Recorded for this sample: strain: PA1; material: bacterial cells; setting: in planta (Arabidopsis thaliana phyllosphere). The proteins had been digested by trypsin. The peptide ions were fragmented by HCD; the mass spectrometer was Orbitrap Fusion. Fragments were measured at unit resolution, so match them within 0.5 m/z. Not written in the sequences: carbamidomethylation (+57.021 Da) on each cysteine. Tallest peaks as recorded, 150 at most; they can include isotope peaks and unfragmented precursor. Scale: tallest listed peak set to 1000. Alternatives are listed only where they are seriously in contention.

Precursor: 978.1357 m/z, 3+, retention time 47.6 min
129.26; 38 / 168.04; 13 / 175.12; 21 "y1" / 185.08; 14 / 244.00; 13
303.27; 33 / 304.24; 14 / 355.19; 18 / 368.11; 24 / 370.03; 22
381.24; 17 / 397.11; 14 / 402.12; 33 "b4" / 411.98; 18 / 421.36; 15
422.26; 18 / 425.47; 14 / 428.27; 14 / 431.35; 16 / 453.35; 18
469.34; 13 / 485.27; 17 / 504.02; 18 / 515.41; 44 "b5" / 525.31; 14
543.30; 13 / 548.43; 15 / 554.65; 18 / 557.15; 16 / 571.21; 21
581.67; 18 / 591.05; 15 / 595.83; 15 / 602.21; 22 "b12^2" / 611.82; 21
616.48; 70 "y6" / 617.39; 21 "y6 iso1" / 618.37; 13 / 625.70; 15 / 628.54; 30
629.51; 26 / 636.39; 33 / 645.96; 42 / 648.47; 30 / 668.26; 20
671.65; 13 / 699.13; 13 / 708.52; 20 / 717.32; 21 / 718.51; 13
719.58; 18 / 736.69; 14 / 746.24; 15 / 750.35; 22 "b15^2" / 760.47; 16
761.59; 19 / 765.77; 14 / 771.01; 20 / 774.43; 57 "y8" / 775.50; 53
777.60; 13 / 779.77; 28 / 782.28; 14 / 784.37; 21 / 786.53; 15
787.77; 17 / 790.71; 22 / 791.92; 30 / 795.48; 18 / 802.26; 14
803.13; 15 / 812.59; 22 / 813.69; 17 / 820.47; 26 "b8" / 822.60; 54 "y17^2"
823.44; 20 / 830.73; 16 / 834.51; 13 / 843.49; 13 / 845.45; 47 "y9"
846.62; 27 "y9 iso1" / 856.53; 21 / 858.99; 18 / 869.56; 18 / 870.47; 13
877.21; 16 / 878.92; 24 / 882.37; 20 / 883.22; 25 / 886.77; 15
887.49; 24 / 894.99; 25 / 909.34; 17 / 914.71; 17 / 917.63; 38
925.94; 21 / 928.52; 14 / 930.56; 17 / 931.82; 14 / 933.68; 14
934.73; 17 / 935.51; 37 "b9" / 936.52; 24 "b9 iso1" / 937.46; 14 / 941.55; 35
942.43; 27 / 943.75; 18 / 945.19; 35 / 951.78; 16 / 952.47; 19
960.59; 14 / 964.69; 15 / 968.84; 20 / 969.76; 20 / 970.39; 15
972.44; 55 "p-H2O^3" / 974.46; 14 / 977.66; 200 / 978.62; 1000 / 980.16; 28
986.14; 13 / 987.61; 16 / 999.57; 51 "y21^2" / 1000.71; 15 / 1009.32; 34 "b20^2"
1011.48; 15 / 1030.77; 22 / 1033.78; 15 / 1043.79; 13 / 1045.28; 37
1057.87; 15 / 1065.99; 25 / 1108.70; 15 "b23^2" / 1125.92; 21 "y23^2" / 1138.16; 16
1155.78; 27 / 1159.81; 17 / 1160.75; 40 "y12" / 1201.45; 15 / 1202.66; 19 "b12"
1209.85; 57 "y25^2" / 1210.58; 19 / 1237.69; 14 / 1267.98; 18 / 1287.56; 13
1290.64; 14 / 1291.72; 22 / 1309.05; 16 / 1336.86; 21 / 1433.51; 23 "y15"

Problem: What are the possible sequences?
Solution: {"TGDKIPAHDPGLSPLGTDDEAAGTPADASR": "very strong"}

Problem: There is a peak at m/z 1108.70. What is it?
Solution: m/z 1108.70 is due to b23^2, that is, the first 23 residues (TGDKIPAHDPGLSPLGTDDEAAG), charge 2+.

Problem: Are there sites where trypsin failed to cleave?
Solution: 1, on the C-terminal side of K4.